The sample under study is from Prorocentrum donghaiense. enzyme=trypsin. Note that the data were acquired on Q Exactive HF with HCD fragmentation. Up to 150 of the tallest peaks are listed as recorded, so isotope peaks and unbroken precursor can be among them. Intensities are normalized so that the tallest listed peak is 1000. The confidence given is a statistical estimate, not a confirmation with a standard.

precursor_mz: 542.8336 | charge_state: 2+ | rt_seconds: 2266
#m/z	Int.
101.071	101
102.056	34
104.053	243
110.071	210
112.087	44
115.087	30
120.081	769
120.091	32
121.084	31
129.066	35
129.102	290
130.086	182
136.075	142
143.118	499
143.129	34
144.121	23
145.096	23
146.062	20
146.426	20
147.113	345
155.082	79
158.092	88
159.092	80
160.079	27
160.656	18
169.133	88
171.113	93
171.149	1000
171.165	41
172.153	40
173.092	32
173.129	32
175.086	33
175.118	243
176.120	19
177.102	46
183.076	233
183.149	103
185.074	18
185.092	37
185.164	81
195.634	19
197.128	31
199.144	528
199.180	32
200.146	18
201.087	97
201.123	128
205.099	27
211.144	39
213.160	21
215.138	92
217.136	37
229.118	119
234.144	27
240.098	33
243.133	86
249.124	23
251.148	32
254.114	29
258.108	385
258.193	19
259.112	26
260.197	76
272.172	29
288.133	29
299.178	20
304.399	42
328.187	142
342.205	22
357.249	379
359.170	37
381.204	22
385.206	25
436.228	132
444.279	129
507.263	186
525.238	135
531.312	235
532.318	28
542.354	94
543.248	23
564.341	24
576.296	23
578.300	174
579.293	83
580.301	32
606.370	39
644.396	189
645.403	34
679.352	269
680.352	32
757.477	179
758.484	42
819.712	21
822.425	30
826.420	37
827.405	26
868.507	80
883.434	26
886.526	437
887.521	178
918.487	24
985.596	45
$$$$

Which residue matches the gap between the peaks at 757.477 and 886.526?
The gap is 129.049, which matches glutamate (E), residue mass 129.043.

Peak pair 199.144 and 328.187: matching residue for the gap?
The spacing of 129.043 matches glutamate (E), whose residue mass is 129.043.

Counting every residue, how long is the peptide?
Length: 10 residues.

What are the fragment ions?
147.113 y_1, 260.197 y_2, 357.249 y_3, 444.279 y_4, 531.312 y_5, 644.396 y_6, 757.477 y_7, 886.526 y_8, 985.596 y_9, 199.144 b_2, 328.187 b_3, 129.102 y_1-H2O, 130.086 y_1-NH3, 868.507 y_8-H2O, 171.149 a_2, 385.206 int(LSSP), 102.056 Imm-E, 172.153 a_2+i, 200.146 b_2+i, 532.318 y_5+i, 645.403 y_6+i, 758.484 y_7+i, 887.521 y_8+i

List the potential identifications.
VVELLSSPLK (very strong)

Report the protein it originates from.
Selenoprotein O (PCOR1329_LOCUS45659, A0ABN9U719, Prorocentrum cordatum), residues 31 to 40.

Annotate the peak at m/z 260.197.
For m/z 260.197, the assignment is y_2: the last 2 residues (LK), charge 1+.

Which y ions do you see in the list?
y1, y2, y3, y4, y5, y6, y7, y8 and y9.